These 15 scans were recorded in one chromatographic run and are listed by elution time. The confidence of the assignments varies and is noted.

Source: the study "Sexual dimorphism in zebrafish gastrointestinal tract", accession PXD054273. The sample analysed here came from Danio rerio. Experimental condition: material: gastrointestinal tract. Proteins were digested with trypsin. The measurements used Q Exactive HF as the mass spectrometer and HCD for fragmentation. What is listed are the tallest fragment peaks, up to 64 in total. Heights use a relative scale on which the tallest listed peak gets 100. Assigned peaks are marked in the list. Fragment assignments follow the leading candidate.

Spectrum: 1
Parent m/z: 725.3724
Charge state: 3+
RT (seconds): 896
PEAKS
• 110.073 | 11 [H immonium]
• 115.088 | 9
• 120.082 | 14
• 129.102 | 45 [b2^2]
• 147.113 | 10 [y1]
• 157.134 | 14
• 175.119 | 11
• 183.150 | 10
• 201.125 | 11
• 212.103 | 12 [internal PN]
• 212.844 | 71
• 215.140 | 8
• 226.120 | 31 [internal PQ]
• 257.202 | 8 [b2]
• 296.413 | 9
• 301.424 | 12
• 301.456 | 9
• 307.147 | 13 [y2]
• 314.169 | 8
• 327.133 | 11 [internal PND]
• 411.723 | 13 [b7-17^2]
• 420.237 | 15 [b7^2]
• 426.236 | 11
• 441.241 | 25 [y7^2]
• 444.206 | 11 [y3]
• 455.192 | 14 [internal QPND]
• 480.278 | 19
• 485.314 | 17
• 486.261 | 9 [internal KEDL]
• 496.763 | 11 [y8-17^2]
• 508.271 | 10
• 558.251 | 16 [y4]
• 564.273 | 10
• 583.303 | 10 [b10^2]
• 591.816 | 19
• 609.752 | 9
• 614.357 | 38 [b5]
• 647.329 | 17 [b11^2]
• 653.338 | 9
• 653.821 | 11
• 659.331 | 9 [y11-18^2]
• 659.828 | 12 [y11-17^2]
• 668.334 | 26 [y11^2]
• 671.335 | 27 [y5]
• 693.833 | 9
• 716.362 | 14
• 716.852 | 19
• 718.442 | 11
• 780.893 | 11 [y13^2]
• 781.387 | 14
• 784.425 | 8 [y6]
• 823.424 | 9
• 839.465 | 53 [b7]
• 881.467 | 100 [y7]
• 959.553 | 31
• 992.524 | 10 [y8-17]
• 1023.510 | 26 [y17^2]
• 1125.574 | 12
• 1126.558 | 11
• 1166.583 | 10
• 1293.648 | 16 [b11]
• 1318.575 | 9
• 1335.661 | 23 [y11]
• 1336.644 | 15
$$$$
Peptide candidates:
1. KKEDLPQPNDQPIINHC[+57.0215]K [near certain, 99%]

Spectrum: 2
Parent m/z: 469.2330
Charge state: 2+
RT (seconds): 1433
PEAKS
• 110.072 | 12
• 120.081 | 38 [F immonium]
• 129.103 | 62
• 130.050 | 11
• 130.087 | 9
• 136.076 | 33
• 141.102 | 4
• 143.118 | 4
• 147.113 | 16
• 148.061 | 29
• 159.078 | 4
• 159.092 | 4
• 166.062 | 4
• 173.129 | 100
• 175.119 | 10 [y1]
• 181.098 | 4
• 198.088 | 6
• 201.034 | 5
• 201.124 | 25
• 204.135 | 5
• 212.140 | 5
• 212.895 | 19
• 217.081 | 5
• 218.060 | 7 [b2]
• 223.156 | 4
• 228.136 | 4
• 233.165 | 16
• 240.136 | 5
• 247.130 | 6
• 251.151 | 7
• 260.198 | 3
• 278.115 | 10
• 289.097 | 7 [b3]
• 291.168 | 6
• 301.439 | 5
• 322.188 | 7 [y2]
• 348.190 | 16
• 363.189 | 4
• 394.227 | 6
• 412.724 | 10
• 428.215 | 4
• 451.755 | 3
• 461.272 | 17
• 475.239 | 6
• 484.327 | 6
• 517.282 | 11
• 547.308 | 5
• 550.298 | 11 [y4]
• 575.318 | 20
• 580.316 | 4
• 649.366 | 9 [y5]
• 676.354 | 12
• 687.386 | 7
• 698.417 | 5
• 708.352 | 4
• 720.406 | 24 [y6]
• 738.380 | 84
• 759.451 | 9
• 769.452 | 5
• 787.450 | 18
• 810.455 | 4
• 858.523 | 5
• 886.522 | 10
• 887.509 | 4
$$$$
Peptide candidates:
1. GC[+57.0215]AVVEFR [very likely, 90%]

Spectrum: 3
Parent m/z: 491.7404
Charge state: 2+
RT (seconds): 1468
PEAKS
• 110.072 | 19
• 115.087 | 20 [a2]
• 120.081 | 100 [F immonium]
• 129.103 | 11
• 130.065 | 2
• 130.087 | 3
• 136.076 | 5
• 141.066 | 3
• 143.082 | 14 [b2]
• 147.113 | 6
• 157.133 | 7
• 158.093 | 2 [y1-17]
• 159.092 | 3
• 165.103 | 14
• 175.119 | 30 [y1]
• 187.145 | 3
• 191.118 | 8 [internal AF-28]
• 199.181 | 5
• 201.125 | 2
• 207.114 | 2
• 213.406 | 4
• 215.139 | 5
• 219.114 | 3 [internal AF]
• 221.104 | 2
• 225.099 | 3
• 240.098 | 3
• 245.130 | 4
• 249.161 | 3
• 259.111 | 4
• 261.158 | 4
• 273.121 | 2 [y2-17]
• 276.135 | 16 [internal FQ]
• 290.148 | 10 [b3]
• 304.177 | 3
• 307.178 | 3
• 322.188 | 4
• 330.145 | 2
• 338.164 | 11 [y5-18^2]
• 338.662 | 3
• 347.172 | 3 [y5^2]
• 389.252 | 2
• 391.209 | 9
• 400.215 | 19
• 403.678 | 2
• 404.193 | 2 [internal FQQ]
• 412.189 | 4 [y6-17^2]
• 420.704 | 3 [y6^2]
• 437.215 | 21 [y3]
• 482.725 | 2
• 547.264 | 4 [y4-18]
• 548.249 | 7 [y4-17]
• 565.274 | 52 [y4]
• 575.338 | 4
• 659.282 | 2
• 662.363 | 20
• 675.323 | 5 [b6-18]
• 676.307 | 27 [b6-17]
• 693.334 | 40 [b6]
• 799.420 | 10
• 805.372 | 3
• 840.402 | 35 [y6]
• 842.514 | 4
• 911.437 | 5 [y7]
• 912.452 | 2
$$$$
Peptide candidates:
1. AAFQQFDR [near certain, 99%]

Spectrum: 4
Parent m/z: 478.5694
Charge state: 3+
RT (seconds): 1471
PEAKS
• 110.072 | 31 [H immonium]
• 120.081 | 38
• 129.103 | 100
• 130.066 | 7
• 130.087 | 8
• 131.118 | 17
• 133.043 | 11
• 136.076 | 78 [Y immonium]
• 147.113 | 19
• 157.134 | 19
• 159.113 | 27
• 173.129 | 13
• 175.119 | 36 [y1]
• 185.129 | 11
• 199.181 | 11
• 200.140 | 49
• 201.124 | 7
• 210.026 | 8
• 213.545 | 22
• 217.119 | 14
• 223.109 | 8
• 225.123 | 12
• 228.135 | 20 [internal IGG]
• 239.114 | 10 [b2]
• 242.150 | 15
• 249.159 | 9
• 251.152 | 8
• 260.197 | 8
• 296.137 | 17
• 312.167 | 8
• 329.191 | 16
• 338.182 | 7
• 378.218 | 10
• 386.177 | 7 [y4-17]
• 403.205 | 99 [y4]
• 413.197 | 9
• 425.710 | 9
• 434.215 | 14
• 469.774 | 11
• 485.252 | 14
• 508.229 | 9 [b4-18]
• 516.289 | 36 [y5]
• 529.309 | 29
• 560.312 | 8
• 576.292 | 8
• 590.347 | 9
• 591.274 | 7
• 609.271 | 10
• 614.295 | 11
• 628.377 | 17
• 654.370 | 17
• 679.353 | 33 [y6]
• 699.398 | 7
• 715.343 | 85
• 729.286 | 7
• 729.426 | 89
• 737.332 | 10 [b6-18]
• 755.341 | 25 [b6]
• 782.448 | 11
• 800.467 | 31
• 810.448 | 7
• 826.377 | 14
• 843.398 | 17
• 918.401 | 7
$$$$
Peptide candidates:
1. HTWTTQYIGGNR [very likely, 90%]

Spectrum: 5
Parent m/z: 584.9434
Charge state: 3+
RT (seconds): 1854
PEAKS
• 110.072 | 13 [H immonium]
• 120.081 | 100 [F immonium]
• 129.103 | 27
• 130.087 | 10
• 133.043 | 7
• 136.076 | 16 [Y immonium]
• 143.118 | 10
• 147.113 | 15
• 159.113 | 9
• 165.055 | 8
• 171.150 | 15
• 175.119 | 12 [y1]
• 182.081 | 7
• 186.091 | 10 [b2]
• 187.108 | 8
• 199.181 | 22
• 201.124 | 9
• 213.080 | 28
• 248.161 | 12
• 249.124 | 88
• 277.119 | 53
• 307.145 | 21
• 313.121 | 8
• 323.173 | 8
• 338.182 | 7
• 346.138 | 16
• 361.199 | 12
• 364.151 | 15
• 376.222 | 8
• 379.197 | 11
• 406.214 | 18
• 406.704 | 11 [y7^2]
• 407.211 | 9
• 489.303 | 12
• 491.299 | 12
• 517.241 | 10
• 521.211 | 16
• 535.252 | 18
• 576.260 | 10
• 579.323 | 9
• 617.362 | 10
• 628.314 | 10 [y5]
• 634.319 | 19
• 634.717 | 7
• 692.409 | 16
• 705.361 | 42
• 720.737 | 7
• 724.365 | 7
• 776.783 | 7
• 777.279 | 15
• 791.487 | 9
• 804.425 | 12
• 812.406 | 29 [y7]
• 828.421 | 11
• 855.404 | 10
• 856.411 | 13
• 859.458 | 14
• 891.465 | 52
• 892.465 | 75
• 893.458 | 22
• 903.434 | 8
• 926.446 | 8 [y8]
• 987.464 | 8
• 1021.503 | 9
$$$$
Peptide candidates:
1. QGVMYFTNPSSTQHR [very likely, 90%]
Further peaks fit a co-eluting peptide: FESVAVEVC[+57.0215]K, charge 2, m/z 584.29; its peaks: y1 147.113, b2 277.119, y2 307.145, b3 364.151, y3 406.214, y4 535.252, y5 634.319, y6 705.361, y7 804.425, y8 891.465

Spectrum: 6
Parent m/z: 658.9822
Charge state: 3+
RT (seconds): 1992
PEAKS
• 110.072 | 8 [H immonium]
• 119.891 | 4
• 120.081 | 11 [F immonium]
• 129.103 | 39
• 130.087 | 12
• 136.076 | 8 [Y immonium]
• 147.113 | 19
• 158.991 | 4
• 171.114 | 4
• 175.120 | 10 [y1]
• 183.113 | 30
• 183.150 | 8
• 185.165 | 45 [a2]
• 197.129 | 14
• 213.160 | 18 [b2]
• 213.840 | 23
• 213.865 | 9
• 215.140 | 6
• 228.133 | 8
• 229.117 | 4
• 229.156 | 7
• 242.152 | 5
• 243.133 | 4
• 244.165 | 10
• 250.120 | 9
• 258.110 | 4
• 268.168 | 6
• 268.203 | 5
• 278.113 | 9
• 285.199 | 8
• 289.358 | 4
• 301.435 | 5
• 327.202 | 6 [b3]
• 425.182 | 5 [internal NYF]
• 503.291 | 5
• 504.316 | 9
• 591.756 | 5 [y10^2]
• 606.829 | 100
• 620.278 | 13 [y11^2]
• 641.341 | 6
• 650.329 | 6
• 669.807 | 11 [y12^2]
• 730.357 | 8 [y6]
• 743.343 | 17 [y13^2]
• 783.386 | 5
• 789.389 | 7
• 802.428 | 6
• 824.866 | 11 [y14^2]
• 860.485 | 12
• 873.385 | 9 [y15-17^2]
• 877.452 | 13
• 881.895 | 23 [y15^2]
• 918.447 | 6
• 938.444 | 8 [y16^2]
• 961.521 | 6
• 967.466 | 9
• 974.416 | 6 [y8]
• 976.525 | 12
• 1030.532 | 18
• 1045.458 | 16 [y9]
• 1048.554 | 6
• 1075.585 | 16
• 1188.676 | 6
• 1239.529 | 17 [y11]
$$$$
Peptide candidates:
1. VLNYFVGHAEDSTHTER [near certain, 99%]

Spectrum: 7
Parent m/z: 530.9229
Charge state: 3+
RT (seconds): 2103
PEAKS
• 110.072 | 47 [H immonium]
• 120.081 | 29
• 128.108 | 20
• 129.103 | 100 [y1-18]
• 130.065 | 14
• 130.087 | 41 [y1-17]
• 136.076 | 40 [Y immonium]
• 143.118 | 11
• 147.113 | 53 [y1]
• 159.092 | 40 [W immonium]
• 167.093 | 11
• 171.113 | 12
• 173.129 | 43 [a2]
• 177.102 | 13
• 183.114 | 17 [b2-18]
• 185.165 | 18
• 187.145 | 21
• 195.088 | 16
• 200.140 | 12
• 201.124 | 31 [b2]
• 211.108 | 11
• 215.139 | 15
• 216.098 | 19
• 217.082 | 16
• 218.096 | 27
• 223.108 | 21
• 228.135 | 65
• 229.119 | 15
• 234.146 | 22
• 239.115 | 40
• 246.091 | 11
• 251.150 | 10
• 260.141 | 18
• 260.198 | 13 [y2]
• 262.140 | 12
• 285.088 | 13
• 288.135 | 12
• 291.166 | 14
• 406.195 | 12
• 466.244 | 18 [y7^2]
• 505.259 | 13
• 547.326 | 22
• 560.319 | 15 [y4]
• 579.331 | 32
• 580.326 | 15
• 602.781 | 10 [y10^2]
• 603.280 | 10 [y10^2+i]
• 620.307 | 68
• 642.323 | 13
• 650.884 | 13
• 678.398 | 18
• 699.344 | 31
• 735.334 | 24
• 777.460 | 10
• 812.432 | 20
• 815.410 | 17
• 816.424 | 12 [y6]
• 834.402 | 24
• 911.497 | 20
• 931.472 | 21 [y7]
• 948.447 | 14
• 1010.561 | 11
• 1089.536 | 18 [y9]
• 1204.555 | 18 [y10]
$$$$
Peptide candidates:
1. VTWDSADQQYHIK [near certain, 99%]
Further peaks fit a co-eluting peptide: LNVDPDNFK, charge 2, m/z 531.27; its peaks: b2 228.135, y5 620.307, y6 735.334, y7 834.402, y8 948.447

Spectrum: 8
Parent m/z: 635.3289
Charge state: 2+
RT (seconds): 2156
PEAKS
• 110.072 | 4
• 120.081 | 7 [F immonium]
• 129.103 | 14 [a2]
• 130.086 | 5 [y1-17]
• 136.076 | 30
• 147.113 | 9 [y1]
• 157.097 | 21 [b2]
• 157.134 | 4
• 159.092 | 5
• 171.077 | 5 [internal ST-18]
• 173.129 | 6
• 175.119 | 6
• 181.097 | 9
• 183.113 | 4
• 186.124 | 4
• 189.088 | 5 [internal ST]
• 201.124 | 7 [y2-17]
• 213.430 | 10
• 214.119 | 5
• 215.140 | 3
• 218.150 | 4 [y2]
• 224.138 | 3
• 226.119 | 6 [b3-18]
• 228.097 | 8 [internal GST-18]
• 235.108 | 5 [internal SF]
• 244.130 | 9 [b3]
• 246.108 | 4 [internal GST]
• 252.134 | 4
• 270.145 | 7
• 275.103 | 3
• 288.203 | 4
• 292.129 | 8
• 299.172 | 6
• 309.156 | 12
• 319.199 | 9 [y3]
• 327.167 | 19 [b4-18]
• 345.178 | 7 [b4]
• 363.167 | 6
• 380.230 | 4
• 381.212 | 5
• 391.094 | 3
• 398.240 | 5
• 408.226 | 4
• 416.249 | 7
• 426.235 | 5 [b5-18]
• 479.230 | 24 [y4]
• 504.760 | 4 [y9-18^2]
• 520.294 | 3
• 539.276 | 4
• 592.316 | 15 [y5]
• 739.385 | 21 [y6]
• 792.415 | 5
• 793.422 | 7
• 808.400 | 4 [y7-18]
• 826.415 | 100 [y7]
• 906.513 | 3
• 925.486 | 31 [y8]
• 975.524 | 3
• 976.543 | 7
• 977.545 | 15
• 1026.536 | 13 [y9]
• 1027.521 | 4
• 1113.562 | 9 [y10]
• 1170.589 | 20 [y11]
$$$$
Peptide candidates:
1. VGSTVSFIC[+57.0215]TAK [near certain, 99%]

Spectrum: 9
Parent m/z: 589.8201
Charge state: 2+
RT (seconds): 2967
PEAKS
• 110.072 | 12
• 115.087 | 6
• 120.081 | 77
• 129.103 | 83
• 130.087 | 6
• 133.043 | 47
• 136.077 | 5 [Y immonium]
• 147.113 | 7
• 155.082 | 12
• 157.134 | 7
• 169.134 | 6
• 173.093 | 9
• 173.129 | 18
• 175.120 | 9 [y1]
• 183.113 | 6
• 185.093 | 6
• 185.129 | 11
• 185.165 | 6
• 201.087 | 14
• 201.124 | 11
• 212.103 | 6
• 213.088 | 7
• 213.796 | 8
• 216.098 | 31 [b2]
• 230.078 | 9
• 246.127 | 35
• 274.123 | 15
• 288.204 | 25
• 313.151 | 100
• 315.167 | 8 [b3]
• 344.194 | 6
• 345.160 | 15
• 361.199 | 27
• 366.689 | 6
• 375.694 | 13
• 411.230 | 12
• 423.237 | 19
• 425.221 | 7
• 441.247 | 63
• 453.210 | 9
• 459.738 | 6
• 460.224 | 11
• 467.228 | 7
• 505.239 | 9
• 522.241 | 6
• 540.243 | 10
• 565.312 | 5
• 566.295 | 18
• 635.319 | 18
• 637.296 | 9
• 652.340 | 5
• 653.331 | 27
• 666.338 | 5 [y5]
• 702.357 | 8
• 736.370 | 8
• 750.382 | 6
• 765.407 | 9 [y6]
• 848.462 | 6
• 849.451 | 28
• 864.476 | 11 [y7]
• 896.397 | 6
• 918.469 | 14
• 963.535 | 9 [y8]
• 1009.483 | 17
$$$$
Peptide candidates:
1. SQVVVAAWYR [very likely, 90%]

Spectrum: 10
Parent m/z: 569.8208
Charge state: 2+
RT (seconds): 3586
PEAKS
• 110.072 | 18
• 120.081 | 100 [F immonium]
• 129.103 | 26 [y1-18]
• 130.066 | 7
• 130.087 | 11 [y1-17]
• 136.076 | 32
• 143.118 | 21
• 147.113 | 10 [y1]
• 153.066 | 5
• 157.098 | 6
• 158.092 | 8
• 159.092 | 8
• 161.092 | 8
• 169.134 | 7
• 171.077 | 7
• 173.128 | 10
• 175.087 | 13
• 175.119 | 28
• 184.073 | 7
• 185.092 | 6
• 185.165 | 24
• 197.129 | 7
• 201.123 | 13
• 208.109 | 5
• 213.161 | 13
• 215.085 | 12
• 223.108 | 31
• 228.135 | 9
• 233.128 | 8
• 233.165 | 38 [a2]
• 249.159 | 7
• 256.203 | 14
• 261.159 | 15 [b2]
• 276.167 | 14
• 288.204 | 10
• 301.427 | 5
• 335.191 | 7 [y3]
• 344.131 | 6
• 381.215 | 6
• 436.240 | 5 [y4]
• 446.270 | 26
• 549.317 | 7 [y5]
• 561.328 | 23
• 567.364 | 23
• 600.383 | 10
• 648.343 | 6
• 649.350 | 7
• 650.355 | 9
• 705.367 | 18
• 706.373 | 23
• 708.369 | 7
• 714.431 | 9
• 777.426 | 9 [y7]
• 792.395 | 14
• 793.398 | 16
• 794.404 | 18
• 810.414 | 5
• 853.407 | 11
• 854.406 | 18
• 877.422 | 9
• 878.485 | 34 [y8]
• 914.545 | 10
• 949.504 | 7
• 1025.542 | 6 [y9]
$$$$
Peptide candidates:
1. LFTDLITSTK [near certain, 99%]

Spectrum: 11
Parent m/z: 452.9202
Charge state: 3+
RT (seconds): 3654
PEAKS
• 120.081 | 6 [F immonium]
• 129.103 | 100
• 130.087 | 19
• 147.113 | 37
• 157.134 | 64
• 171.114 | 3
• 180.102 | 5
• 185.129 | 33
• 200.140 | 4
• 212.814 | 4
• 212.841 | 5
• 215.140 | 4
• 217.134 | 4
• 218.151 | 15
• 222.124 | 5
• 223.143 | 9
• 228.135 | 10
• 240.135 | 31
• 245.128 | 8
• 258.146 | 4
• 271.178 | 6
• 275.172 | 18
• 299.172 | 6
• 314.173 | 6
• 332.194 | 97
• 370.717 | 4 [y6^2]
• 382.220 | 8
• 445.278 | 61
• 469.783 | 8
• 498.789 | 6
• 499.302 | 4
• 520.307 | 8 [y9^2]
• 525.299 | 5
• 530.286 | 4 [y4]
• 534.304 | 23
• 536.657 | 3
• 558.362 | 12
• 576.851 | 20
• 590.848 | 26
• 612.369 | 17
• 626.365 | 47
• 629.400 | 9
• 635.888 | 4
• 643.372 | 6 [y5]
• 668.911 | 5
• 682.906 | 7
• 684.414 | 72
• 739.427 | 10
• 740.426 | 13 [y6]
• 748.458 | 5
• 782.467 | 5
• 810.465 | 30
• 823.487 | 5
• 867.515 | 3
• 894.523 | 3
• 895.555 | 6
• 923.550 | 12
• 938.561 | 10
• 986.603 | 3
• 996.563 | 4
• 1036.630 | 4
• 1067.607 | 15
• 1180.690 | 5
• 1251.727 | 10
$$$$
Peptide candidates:
1. IM[+15.9949]GVSLPLFHAR [very likely, 90%]

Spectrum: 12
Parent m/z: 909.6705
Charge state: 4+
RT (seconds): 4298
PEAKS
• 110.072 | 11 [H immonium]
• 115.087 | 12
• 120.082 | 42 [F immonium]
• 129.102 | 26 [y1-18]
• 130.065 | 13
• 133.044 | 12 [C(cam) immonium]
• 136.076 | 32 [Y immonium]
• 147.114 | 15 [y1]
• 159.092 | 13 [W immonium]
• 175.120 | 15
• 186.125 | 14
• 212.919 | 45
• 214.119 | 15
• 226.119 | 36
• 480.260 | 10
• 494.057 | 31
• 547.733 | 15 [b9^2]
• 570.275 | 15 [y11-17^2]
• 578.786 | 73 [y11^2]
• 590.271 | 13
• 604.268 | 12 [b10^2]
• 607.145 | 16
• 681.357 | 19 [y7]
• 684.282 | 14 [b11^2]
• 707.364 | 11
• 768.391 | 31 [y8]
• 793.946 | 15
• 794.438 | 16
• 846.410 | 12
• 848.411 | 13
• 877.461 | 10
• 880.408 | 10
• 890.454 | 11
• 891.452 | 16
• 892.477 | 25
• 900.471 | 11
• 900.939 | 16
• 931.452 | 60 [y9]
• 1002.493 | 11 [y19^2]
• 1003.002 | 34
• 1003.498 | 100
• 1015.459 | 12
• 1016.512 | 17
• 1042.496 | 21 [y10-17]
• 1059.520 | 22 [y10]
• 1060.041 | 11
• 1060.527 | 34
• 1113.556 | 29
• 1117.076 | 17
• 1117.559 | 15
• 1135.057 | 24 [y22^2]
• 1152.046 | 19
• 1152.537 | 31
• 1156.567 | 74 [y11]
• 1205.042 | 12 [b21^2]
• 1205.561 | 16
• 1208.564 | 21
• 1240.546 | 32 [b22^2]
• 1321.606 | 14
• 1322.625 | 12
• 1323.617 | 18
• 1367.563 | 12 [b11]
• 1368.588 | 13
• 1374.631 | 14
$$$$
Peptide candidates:
1. SPSHPFFM[+15.9949]M[+15.9949]LC[+57.0215]PPAPHSPWTAAPQYSGSFSGVK [very likely, 90%]

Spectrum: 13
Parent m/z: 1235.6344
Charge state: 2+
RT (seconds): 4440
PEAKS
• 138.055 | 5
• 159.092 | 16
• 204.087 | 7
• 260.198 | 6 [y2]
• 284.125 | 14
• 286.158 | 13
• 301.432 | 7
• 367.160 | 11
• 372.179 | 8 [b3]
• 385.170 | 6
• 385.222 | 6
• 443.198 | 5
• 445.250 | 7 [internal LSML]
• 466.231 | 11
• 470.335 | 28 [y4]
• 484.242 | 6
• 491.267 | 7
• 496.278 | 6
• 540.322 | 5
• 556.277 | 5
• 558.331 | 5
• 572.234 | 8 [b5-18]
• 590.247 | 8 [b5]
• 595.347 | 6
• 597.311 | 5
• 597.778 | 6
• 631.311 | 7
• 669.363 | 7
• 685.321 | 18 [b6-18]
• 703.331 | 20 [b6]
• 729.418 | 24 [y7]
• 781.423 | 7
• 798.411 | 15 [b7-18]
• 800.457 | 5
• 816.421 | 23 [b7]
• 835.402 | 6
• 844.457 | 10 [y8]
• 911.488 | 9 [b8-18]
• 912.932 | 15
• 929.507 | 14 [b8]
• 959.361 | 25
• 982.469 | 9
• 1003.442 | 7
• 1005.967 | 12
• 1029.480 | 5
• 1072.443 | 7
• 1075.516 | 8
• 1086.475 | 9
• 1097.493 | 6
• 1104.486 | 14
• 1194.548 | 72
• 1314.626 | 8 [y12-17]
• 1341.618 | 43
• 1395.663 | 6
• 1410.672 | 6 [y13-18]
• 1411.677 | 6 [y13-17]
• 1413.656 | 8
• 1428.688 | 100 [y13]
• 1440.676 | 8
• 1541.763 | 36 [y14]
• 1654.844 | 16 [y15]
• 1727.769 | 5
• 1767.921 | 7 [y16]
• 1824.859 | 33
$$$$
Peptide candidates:
1. EELSMLILLPEETQDGSDPLLK [very likely, 90%]

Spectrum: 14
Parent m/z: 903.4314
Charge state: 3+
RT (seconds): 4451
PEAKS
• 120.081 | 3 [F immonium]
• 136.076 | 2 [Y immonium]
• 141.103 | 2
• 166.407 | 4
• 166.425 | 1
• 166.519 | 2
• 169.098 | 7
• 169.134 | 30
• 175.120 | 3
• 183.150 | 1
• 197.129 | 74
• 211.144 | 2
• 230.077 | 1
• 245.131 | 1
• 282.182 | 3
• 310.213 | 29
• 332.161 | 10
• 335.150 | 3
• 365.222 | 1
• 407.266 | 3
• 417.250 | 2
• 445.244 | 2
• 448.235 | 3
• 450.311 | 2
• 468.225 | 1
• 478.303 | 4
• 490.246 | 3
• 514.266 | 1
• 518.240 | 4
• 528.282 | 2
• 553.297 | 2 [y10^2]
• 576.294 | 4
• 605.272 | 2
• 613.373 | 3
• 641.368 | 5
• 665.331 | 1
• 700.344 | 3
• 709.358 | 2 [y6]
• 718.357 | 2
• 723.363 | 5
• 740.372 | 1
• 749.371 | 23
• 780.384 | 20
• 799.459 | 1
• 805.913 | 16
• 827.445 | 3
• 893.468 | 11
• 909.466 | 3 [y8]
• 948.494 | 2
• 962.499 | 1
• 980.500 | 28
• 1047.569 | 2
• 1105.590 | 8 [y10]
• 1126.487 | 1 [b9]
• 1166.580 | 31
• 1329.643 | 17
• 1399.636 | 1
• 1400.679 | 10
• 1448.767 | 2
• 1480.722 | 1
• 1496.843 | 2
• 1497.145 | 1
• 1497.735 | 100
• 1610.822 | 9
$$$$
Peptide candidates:
1. SHYLMTYTEFGC[+57.0215]IPVSIADFTQK [toss-up, 60%]
2. anything else [toss-up, 40%]

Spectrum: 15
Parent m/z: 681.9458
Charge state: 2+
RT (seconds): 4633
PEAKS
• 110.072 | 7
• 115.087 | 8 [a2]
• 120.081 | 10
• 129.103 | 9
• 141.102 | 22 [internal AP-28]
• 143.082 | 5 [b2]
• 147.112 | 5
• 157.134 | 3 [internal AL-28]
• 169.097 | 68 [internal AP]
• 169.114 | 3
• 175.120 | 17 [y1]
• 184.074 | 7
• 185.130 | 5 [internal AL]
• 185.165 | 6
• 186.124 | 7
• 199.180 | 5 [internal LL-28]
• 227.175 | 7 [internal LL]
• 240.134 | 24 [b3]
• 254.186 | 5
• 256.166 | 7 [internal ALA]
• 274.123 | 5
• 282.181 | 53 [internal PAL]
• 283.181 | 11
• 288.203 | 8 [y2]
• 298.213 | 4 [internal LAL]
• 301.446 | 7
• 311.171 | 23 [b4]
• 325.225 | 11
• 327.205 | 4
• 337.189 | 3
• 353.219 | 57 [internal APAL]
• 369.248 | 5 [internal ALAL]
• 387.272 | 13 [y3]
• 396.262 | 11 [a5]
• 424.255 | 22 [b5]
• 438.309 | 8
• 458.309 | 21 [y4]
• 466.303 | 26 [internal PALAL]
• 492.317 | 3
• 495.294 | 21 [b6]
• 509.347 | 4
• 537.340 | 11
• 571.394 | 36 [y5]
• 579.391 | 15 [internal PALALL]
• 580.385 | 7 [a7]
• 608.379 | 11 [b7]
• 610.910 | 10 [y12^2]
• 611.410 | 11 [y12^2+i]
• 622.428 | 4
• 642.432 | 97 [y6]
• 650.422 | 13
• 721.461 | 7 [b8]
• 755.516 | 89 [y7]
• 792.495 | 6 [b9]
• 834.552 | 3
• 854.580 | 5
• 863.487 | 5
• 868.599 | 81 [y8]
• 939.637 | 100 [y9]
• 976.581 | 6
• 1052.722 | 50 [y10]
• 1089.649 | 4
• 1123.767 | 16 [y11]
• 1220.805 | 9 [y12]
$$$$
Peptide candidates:
1. AAPALALLAIAVLR [near certain, 99%]